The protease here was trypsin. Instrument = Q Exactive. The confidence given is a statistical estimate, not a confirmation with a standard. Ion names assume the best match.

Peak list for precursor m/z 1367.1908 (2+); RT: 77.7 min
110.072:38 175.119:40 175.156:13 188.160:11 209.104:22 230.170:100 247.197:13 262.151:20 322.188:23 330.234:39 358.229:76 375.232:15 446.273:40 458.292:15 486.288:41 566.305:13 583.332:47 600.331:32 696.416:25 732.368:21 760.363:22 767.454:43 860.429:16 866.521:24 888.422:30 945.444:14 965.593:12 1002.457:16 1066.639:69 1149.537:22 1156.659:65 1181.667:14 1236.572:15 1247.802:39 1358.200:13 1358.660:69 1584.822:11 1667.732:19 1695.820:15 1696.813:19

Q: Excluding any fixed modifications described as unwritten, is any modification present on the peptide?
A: Yes, modified as follows: a TMT 6/10/11-plex tag on the N-terminus and carbamidomethylation on C4.

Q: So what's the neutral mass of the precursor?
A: (m/z − 1.00728) × 2 = 2732.367 Da.

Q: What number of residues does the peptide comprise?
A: 23 residues long.

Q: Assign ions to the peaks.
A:
| m/z | ion |
|---|---|
| 175.12 | y1 |
| 262.15 | y2 |
| 375.23 | y3 |
| 446.27 | y4 |
| 583.33 | y5 |
| 696.42 | y6 |
| 767.45 | y7 |
| 866.52 | y8 |
| 965.59 | y9 |
| 1066.64 | y10 |
| 1181.67 | y11 |
| 358.23 | b1 |
| 486.29 | b2 |
| 600.33 | b3 |
| 760.36 | b4 |
| 888.42 | b5 |
| 945.44 | b6 |
| 1002.46 | b7 |
| 1149.54 | b8 |
| 1236.57 | b9 |
| 1667.73 | b13 |
| 566.31 | y5-NH3 |
| 330.23 | a1 |
| 458.29 | a2 |
| 732.37 | a4 |
| 860.43 | a5 |
| 1358.66 | prec-NH3²⁺ |
| 209.10 | internal HA |
| 322.19 | internal ALH |
| 110.07 | H immonium |
| 230.17 | tag ion |

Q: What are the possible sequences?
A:
1) [TMT6plex]-QQNC[Carbamidomethyl]QGGFSSTQDTVVALHALSR: 99%